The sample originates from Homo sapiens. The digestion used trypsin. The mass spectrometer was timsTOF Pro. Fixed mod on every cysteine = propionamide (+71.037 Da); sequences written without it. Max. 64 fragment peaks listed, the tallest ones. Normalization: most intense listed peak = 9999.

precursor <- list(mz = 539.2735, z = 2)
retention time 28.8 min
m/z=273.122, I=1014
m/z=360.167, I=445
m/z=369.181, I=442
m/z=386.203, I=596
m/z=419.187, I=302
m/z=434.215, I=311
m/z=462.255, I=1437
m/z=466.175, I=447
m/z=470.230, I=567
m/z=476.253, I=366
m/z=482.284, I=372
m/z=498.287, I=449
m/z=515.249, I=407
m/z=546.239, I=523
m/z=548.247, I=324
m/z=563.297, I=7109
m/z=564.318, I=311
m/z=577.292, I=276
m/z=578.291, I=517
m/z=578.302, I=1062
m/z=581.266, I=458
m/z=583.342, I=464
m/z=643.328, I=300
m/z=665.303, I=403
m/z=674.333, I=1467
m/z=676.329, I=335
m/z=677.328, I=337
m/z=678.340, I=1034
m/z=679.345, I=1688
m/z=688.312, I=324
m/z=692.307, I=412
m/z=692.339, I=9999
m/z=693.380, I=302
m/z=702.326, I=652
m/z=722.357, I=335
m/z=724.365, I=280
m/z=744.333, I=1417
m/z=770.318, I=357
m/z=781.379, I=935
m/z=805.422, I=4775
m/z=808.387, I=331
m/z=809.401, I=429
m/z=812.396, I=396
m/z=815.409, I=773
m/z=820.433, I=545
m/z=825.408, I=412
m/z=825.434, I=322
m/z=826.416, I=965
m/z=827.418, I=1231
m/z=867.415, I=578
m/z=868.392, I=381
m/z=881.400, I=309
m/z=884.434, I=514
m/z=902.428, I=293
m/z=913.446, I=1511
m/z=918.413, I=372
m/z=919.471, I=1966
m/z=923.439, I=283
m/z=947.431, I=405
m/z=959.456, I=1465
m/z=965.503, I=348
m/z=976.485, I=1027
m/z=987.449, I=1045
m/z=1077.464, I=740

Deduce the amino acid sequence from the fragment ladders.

A precursor at m/z 539.2735 with charge 2+ means a neutral mass of 1076.532 Da.

y series, reading in from the C-terminus, initial value water plus a proton (19.018):
y? 462.255: +443.237 = an unresolved gap
y? 563.297: +101.042 = T
y? 692.339: +129.042 = E
y? 805.422: +113.083 = L/I
y? 919.471: +114.049 = N
y? 976.485: +57.014 = G
Last y ion to whole peptide (MH+): 101.05 = T

b series, N-terminal end first, starting from the mass of a proton (1.007):
b? 273.122: +272.115 = an unresolved gap
b? 386.203: +113.081 = L/I
b? 515.249: +129.046 = E

Sequence with mass gaps: TGNLET(443.237 Da). Any L could be I.

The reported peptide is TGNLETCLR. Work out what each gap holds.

- C[Propionamide]LR: calculated 443.231, observed 443.237
Whole peptide: calculated 1076.528 Da, measured 1076.532.

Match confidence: 0.99
Fragment annotation: {"462.255": "y3+", "563.297": "y4+", "692.339": "y5+", "805.422": "y6+", "919.471": "y7+", "976.485": "y8+", "273.122": "b3+", "386.203": "b4+", "515.249": "b5+", "674.333": "y5-H2O+", "902.428": "y7-NH3+", "959.456": "y8-NH3+", "369.181": "b4-NH3+"}